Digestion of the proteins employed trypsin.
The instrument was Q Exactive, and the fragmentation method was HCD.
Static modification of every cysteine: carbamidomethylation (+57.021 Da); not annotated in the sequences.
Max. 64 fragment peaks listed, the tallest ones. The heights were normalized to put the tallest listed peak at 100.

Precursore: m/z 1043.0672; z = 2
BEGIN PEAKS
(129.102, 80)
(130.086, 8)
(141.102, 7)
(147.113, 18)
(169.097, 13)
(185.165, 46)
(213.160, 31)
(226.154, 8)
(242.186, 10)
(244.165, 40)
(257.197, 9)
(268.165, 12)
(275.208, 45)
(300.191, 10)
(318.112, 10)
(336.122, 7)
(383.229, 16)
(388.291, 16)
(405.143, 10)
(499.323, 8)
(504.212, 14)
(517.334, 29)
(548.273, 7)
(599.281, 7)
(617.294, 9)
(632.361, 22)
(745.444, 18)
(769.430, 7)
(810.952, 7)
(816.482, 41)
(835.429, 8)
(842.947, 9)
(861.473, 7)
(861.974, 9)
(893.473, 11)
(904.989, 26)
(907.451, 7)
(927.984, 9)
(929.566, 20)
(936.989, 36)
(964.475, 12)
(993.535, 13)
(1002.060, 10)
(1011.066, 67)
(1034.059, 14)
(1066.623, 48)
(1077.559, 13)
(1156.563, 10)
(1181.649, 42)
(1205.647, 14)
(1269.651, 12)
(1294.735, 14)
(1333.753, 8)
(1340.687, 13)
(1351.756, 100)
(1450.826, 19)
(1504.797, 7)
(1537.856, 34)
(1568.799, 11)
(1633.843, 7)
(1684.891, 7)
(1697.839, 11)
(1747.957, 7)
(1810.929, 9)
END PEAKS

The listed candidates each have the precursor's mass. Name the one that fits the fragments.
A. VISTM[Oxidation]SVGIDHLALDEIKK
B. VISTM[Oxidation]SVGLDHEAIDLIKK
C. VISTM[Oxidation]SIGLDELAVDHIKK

A, peptide VISTM[Oxidation]SVGIDHLALDEIKK. b and y ions matched: 29 for A, 22 for B and 16 for C.

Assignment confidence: 99%
Peak assignments: 1351.756 is y12; 129.102 is y1-H2O; 1011.066 is parent-CH4SO²⁺; 1066.623 is y9; 185.165 is a2; 275.208 is y2; 1181.649 is y10; 816.482 is y7; 936.989 is y17²⁺; 1537.856 is y14; 213.160 is b2; 517.334 is y4; 904.989 is y17-CH4SO²⁺; 632.361 is y5; 929.566 is y8; 1450.826 is y13; 745.444 is y6; 147.113 is y1; 383.229 is b4-H2O; 388.291 is y3; 1034.059 is parent-H2O²⁺; 1294.735 is y11; 1205.647 is b12-CH4SO; 993.535 is y18²⁺; 1340.687 is b13; 1269.651 is b12; 1568.799 is b15; 893.473 is y16²⁺; 1697.839 is b16; 242.186 is int IK; 1156.563 is b11; 318.112 is int STM[Oxidation]-H2O; 300.191 is b3; 861.974 is y16-CH4SO²⁺+i; 842.947 is y15²⁺; 927.984 is y17-H2O²⁺; 1810.929 is b17; 617.294 is b6-H2O; 257.197 is y2-H2O; 1333.753 is y12-H2O; 499.323 is y4-H2O; 130.086 is y1-NH3; 769.430 is y14²⁺; 336.122 is int STM[Oxidation]; 810.952 is y15-CH4SO²⁺; 1633.843 is b16-CH4SO; 861.473 is y16-CH4SO²⁺; 1504.797 is b15-CH4SO; 548.273 is b5; 1684.891 is y15